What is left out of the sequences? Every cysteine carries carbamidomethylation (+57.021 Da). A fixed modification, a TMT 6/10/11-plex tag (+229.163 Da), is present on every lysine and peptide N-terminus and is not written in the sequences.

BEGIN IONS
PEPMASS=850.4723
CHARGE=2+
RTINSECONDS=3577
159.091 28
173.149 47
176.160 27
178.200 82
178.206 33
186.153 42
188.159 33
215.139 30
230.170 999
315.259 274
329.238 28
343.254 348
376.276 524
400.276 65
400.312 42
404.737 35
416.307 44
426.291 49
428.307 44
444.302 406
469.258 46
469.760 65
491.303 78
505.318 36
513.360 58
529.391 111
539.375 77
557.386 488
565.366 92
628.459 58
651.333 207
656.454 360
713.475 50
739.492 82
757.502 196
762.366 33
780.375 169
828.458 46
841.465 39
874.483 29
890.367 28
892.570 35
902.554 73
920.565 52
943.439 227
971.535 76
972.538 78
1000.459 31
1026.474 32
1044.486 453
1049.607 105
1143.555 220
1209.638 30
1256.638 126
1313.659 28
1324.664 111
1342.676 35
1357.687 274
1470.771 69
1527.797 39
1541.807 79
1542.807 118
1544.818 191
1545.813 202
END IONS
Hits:
  ITLVTYECDK	firm
Mods: only the fixed ones
Elemental formula: C70[13C]8H128N14[15N]2O23S
Calculated monoisotopic mass: 1698.9268 Da
Mass error: +1.9 ppm
Matched intensity: 77%
Backbone bonds with an ion: 9 of 9
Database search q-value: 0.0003
Observed mass: 1698.930 Da
Order not fixed by the main ion series: none
What each peak is: 230.170 [whole tag], 376.276 [y1], 557.386 [b3], 1044.486 [y6], 444.302 [b2], 656.454 [b4], 343.254 [b1], 315.259 [a1], 1357.687 [y9], 943.439 [y5], 1143.555 [y7], 651.333 [y3], 757.502 [b5], 780.375 [y4], 1256.638 [y8], 1324.664 [b9], 529.391 [a3], 1049.607 [b7], 739.492 [b5-H2O], 491.303 [y2], 539.375 [b3-H2O], 902.554 [b6-H2O], 628.459 [a4], 920.565 [b6], 426.291 [b2-H2O], 416.307 [a2], 841.465 [precursor-H2O(2+)], 892.570 [a6], 762.366 [y4-H2O], 1026.474 [y6-H2O], 1209.638 [b8], 215.139 [int(TL)]

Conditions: Species sampled: Mus musculus. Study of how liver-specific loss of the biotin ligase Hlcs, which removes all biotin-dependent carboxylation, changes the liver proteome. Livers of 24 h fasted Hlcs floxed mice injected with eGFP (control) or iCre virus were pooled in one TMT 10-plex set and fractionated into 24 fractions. The sample: run type: fraction series; material: liver; genotype: Hlcs floxed; time: 24 h fasted; tmt mix: eGFP-injected control and iCre-injected Hlcs liver knockout; fraction: 8. The digesting enzyme was trypsin. Measured on Orbitrap Fusion Lumos (HCD).